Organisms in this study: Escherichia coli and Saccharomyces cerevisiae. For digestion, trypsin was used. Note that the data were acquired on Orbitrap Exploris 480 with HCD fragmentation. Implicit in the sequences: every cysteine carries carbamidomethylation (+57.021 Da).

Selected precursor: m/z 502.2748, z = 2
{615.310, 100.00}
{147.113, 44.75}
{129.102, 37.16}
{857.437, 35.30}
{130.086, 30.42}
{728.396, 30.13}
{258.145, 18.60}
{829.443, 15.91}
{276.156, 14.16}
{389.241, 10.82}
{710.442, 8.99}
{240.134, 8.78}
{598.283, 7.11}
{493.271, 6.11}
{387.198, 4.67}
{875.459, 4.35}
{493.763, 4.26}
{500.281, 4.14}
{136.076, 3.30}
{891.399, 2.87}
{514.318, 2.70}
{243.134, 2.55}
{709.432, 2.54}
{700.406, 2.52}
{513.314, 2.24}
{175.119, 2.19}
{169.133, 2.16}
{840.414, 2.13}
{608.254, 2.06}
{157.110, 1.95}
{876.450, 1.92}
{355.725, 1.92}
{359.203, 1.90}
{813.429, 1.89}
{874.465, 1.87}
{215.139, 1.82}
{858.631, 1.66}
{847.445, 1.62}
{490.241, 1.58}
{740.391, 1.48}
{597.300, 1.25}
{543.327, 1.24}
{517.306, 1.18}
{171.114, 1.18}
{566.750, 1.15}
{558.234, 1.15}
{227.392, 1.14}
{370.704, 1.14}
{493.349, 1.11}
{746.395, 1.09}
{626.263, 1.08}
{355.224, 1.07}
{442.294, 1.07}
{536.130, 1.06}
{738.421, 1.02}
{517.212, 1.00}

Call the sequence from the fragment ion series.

Neutral mass 1002.535 Da (precursor m/z 502.2748, 2+).

y ladder, read from the C-terminal end, beginning with water plus a proton (19.018):
y1 147.113: +128.095 = K
y2 276.156: +129.043 = E
y3 389.241: +113.085 = L/I
y ion 746.395: +357.154 = a stretch that the mass alone does not identify
y ion 847.445: +101.050 = T
Whole peptide (MH+) minus the last y ion: 156.10 = R

b series from the N-terminal end, starting value H+ (1.007):
b ion 387.198: +386.191 = a stretch that the mass alone does not identify
b ion 500.281: +113.083 = L/I
b ion 615.310: +115.029 = D
b ion 728.396: +113.086 = L/I
b ion 857.437: +129.041 = E
Subtracting water and the last b ion from MH+: 128.09 = K

Joining the ladders at b 387.198 and y 746.395: 129.04 = E

The matched peptide reads RTELDIEK and has a calculated mass of 1002.535 Da. The ladders do not distinguish L from I.

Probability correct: 99%
Assignments: 129.102 -> y1-H2O | 130.086 -> y1-NH3 | 147.113 -> y1 | 215.139 -> internal EL-CO | 243.134 -> internal EL | 258.145 -> y2-H2O | 276.156 -> y2 | 359.203 -> a3 | 387.198 -> b3 | 389.241 -> y3 | 493.271 -> precursor-H2O 2+ | 493.763 -> precursor-NH3 2+ | 500.281 -> b4 | 597.300 -> b5-H2O | 598.283 -> b5-NH3 | 615.310 -> b5 | 728.396 -> b6 | 746.395 -> y6 | 829.443 -> a7 | 840.414 -> b7-NH3 | 847.445 -> y7 | 857.437 -> b7